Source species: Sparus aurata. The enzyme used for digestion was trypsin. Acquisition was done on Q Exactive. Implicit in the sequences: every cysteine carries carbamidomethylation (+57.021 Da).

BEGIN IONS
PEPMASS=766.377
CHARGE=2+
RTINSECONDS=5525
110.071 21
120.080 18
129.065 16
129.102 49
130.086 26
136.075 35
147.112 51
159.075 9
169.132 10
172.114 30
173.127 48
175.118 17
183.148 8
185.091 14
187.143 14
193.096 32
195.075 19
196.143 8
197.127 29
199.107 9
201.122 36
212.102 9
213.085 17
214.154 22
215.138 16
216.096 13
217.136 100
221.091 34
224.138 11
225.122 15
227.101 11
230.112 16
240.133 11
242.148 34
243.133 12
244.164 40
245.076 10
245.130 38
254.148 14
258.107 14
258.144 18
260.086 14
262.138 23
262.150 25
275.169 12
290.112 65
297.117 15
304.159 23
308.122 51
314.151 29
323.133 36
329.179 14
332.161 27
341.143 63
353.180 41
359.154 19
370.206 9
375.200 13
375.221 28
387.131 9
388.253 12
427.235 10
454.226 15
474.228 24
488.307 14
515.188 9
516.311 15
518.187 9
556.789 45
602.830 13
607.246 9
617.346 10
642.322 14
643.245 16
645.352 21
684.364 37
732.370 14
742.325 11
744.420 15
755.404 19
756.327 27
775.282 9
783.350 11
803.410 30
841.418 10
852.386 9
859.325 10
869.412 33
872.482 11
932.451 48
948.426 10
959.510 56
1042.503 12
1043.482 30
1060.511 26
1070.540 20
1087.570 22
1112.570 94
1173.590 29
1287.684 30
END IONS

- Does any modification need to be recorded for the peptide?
  The answer is no.

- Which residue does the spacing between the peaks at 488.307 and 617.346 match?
  Delta = 129.039; match: glutamate (E) (residue mass 129.043).

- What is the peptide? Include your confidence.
  ETQLQEADEILDK
Posterior probability: 0.99
Runners-up: none

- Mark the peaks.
  147.112 y1 | 262.138 y2 | 375.221 y3 | 488.307 y4 | 617.346 y5 | 732.370 y6 | 803.410 y7 | 932.451 y8 | 1060.511 y9 | 1173.590 y10 | 359.154 b3 | 129.102 y1-H2O | 130.086 y1-NH3 | 1042.503 y9-H2O | 1043.482 y9-NH3 | 642.322 y11-H2O++ | 213.085 b2-H2O | 341.143 b3-H2O | 454.226 b4-H2O | 783.350 b7-NH3 | 370.206 QLQ internal

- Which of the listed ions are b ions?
  b3.

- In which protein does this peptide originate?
  Oligophrenin 1 (OPHN1, A0A671WTV3), residues 157 to 169.

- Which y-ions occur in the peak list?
  y1, y2, y3, y4, y5, y6, y7, y8, y9 and y10.